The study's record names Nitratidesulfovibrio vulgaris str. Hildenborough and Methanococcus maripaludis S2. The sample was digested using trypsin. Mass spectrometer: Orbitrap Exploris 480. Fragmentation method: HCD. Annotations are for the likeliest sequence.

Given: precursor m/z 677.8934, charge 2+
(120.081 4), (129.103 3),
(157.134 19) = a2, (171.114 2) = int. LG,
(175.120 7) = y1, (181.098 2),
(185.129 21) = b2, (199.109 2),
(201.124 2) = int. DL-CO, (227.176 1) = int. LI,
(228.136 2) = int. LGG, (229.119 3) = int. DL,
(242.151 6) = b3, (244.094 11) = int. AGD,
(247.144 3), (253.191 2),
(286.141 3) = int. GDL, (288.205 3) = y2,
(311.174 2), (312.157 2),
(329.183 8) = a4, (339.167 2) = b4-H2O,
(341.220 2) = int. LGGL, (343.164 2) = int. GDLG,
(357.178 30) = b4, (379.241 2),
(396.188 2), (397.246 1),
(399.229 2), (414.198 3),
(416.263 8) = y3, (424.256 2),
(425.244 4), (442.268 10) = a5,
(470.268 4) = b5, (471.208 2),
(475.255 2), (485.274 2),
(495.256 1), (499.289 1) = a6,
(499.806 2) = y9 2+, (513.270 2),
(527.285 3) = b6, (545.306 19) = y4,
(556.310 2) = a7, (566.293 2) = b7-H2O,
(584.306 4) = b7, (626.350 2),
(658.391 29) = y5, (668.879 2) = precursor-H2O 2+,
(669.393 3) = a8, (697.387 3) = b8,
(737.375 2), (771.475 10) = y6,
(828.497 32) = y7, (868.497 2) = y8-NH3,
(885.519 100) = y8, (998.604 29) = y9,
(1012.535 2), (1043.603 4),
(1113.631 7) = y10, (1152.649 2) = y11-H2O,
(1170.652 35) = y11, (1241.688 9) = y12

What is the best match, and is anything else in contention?
LAGDLGGLIEQIR 99%